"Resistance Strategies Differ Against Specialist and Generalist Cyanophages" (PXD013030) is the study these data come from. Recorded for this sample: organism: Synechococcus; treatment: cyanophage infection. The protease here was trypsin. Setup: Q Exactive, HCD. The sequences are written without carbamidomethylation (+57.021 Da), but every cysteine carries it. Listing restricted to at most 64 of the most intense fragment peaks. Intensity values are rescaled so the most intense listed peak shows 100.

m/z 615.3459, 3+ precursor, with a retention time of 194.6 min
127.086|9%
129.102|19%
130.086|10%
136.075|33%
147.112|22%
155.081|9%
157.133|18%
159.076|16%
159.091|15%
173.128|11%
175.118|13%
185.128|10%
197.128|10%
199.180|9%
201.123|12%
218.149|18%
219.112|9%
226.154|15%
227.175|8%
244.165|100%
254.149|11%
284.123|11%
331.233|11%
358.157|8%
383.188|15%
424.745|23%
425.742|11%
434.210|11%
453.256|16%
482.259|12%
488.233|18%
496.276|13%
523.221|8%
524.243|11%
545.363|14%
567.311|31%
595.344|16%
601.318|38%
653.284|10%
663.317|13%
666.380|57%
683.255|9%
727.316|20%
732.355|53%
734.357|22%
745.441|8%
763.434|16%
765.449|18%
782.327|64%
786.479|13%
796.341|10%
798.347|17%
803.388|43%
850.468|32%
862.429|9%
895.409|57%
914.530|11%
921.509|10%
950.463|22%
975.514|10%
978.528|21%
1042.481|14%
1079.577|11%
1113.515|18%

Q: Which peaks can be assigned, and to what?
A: 129.102 y1-H2O, 130.086 y1-NH3, 147.112 y1, 197.128 b2, 201.123 y2-NH3, 218.149 y2, 284.123 int. PAD, 331.233 y3, 383.188 b4, 425.742 y8++, 482.259 b5, 496.276 int. PADVL, 545.363 y5, 567.311 int. PADVLA, 595.344 b6, 666.380 b7, 763.434 y7, 765.449 b8, 850.468 y8, 914.530 y10-CH4SO, 921.509 y9, 978.528 y10, 1079.577 y11

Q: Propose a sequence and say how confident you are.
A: VPADVLAVTGASM(+15.99)ATLLAK
Chance of being right: 0.99
Lower-ranked matches: none

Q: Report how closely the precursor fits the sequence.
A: Computed m/z 615.3448, giving +1.8 ppm error.

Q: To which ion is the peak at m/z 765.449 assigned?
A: The signal at m/z 765.449 is annotated b8: the first 8 residues (VPADVLAV), charge 1+.

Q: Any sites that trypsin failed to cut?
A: Zero.

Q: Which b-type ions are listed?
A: b2, b4, b5, b6, b7 and b8.